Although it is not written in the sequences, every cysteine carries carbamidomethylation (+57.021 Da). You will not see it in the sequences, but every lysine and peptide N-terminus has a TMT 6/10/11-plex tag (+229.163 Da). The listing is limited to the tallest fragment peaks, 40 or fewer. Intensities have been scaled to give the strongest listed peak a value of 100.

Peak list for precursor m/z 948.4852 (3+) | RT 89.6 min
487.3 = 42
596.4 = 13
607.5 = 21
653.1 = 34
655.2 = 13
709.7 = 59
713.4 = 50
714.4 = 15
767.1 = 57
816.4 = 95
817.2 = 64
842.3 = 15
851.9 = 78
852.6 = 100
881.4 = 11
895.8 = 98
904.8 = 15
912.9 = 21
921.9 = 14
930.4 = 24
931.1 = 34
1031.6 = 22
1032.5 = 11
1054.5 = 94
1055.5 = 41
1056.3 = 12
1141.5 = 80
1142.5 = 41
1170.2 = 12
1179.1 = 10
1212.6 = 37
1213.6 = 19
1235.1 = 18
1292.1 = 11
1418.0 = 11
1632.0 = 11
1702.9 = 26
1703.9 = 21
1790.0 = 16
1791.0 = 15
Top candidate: LLQQFTACLLDVASPDEPEPGASR [strong]
Elemental formula: C121[13C]4H200N31[15N]O41S | Monoisotopic mass: 2842.4374 Da | Share of listed intensity explained: 68% | Bond coverage: 11 of 23 | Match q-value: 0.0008 | From protein: Chromatin assembly factor 1 subunit A (Chaf1a, Q9QWF0) | Organism: Mus musculus | Precursor neutral mass: 2842.434 Da | Order not fixed by the main ion series: L1-A7, P15-D16, P18-E19, P20-A22, S23-R24
Fragment matches: [(487.3, "y5"), (596.4, "b8++"), (713.4, "y7"), (714.4, "y7 iso1"), (767.1, "b11++"), (816.4, "b12++"), (842.3, "y8"), (851.9, "b13++"), (895.8, "b14++"), (1031.6, "b7"), (1032.5, "b7 iso1"), (1054.5, "y10"), (1055.5, "y10 iso1"), (1141.5, "y11"), (1142.5, "y11 iso1"), (1170.2, "b19-H2O++"), (1179.1, "b19++"), (1212.6, "y12"), (1213.6, "y12 iso1"), (1292.1, "b22++"), (1418.0, "b10"), (1632.0, "b12"), (1702.9, "b13"), (1703.9, "b13 iso1"), (1790.0, "b14"), (1791.0, "b14 iso1")]

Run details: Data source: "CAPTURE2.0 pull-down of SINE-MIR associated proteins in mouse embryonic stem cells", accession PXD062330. Biological source: Mus musculus. Sample conditions: strain: embryonic stem cells; material: cells; extract: CAPTURE2.0 biotin pull-down (biotinylated dCas9 with MIR-targeting sgRNAs). Proteolysis was carried out with trypsin. Spectra were recorded on Orbitrap Eclipse using CID fragmentation. MS2 resolution: low (0.5 m/z tolerance).